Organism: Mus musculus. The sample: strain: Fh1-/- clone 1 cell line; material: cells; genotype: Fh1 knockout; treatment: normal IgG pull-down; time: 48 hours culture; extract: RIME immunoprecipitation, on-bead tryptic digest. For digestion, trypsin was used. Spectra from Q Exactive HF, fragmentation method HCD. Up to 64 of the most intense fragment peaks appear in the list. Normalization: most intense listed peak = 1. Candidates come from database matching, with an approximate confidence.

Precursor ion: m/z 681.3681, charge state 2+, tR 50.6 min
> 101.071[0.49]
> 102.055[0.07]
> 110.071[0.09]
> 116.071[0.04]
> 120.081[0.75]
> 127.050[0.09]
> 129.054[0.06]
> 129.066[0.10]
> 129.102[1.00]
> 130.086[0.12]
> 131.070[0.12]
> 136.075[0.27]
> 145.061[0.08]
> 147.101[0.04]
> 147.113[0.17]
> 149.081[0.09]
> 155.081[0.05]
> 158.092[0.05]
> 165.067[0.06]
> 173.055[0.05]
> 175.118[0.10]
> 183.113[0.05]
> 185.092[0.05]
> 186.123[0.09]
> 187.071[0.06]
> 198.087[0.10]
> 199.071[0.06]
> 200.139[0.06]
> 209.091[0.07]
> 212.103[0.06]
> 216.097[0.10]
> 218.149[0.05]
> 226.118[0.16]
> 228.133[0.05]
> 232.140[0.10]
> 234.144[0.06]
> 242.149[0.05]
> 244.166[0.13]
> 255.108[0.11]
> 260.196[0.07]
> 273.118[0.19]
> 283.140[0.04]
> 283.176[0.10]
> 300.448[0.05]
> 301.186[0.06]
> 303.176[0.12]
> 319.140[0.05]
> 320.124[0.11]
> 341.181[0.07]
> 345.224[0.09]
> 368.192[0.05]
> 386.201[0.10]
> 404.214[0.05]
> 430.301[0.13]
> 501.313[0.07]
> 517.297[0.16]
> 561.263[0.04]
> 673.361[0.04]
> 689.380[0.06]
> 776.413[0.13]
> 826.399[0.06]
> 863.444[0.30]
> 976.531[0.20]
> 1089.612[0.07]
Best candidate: GSQLLSSGSDGLLK
Confidence: 99%
Competing matches: none in contention
Modified residues: none
Formula: C57H100N16O22
Mass error: +1.3 ppm
Intensity explained: 43%
Observed mass: 1360.722 Da
Order not shown by the fragments: G1-S2, G8-D10, G11-L12
Assignments: 147.113 y1+; 260.196 y2+; 430.301 y4+; 689.380 y7+; 776.413 y8+; 863.444 y9+; 976.531 y10+; 1089.612 y11+; 145.061 b2+; 273.118 b3+; 386.201 b4+; 129.102 y1-H2O+; 130.086 y1-NH3+; 127.050 b2-H2O+; 255.108 b3-H2O+; 368.192 b4-H2O+; 101.071 Q immonium